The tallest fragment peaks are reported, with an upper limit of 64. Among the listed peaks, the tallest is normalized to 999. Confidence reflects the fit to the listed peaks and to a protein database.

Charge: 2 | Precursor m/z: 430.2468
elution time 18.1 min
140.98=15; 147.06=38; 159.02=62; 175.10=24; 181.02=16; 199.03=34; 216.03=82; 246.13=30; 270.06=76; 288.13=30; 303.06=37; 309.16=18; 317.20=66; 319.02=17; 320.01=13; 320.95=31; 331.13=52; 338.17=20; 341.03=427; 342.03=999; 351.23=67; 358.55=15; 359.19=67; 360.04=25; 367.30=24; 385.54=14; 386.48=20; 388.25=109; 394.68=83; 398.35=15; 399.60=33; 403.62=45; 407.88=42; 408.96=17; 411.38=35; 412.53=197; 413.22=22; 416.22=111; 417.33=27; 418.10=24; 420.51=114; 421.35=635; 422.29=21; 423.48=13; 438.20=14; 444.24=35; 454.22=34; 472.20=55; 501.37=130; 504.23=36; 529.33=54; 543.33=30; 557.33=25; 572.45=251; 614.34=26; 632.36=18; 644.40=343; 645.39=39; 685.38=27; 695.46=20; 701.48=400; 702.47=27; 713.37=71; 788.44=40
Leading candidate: ASEALAAVK (prob. 99%)
Elemental formula: C37H66N10O13; Intensity explained: 44%; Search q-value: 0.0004; Precursor neutral mass: 858.479 Da
Ion assignments:
147.06: y(1)
159.02: b(2)
246.13: y(2)
270.06: b(3)-H2O
288.13: b(3)
317.20: y(3)
331.13: a(4)
351.23: y(7)²⁺
359.19: b(4)
388.25: y(4)
394.68: y(8)²⁺
421.35: precursor-H2O²⁺
444.24: a(5)
454.22: b(5)-H2O
472.20: b(5)
501.37: y(5)
543.33: b(6)
572.45: y(6)
614.34: b(7)
685.38: a(8)
695.46: b(8)-H2O
701.48: y(7)
702.47: y(7) iso1
713.37: b(8)
788.44: y(8)

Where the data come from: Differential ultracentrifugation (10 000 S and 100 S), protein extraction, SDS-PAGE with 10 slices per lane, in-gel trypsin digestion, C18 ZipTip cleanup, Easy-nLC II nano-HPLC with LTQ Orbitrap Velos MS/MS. Digestion was done with trypsin. The instrument in this experiment was LTQ Orbitrap Velos; ions were fragmented by CID. Low-resolution MS/MS; allow 0.5 m/z on fragment masses.